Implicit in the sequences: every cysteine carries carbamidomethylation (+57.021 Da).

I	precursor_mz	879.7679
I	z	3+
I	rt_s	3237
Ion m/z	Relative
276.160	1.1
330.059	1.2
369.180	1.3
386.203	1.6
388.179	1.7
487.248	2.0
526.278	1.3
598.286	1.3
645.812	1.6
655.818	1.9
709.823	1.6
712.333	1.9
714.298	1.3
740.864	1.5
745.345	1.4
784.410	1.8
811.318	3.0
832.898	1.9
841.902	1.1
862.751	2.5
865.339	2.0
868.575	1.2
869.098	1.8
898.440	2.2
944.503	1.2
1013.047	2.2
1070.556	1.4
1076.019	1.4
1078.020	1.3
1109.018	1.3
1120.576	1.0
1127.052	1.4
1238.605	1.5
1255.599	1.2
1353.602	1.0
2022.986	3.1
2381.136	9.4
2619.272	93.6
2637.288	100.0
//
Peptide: QKETQDLLNSCTVKLNSCLEEK (confidence 0.90)
Elemental formula: C108H185N31O41S2
Monoisotopic mass: 2636.2786 Da
Precursor error: +1.3 ppm
Matched intensity: 51%
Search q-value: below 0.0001
Precursor neutral mass: 2636.282 Da
Ion assignments: {"276.160": "y(2)", "369.180": "b(3)-NH3", "386.203": "b(3)", "388.179": "y(3)-NH3", "487.248": "b(4)", "598.286": "b(5)-NH3", "709.823": "b(12) 2+", "712.333": "b(6)-H2O", "740.864": "y(12) 2+", "832.898": "y(14)-NH3 2+", "1070.556": "b(9)", "1076.019": "y(18) 2+", "1120.576": "y(9)", "2022.986": "y(17)", "2381.136": "y(20)", "2637.288": "parent"}

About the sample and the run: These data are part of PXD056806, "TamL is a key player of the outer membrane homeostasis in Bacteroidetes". This sample is of Flavobacterium johnsoniae origin. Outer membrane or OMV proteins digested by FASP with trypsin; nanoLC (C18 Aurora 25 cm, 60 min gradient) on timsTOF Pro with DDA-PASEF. Conditions of this sample: medium: CYE medium. Proteolysis was carried out with trypsin. The experiment used timsTOF Pro as its mass spectrometer.